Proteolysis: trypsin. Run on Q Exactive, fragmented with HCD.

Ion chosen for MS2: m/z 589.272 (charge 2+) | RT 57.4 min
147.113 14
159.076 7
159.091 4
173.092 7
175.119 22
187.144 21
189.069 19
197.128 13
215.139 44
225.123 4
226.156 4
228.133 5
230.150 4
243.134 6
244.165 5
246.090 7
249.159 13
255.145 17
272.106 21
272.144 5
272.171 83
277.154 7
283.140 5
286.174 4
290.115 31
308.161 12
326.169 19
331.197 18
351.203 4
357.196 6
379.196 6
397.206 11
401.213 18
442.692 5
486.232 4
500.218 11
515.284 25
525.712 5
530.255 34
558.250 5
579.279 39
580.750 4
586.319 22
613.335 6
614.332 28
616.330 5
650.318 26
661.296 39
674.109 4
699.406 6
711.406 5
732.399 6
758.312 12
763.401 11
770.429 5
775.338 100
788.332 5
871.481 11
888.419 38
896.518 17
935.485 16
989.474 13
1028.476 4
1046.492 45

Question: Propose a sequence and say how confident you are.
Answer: MGTLNMEEPR (0.99)

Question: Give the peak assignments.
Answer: 775.338 -> y_6 | 272.171 -> y_2 | 1046.492 -> y_9 | 215.139 -> int. TL | 661.296 -> y_5 | 888.419 -> y_7 | 530.255 -> y_4 | 290.115 -> b_3 | 175.119 -> y_1 | 272.106 -> b_3-H2O | 187.144 -> int. TL-CO | 189.069 -> b_2 | 401.213 -> y_3 | 255.145 -> y_2-NH3 | 197.128 -> int. TL-H2O | 989.474 -> y_8 | 758.312 -> y_6-NH3 | 500.218 -> b_5-NH3 | 246.090 -> int. NM | 159.076 -> int. GT | 228.133 -> int. LN | 486.232 -> y_8-H2O++ | 1028.476 -> y_9-H2O | 580.750 -> prec-NH3++

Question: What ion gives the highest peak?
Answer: The ion y_6 gives the peak at m/z 775.338; it corresponds to the last 6 residues (NMEEPR), charge 1+.

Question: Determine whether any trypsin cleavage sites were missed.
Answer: Missed sites: 0.

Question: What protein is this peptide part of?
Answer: Tudor domain-containing protein 3 (Tdrd3, Q66HC1), residues 281 to 290; it is shared, with other genes numbering 1.